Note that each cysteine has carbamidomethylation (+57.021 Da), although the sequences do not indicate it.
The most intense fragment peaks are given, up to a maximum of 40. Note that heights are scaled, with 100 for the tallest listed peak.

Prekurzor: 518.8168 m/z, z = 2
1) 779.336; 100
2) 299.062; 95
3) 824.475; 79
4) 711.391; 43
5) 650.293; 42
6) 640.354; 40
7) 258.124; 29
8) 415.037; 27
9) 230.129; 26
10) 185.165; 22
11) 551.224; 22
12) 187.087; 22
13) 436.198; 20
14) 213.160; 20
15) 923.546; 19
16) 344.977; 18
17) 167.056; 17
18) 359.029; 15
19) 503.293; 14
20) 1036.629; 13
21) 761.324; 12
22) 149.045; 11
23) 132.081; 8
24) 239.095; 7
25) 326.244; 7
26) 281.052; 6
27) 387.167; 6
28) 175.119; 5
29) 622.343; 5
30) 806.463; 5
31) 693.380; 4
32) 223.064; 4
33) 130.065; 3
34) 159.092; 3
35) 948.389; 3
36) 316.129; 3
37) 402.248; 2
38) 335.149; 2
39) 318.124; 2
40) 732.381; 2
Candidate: IVLAHTNLR
Match confidence: near certain
PTMs: none
Formula: C46H81N15O12
Precursor mass error: +0.1 ppm
Backbone bonds with an ion: 7 of 8
Precursor neutral mass: 1035.619 Da
Matched peaks: 824.475 [y7], 711.391 [y6], 640.354 [y5], 185.165 [a2], 213.160 [b2], 923.546 [y8], 503.293 [y4], 1036.629 [p], 326.244 [b3], 175.119 [y1], 622.343 [y5-H2O], 806.463 [y7-H2O], 693.380 [y6-H2O], 402.248 [y3]

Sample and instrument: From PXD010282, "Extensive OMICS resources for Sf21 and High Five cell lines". The study covers Spodoptera frugiperda and Trichoplusia ni. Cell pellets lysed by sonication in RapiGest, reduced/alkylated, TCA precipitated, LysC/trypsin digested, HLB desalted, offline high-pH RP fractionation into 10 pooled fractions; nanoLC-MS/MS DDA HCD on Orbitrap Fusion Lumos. The sample: strain: High Five; material: cells; extract: tryptic peptides, high pH reversed-phase prefractionated; method: MaxQuant Andromeda peak list, HCD FTMS. Peptides were produced with trypsin as the protease. Charge deconvolution was applied to those fragments whose charge was readable.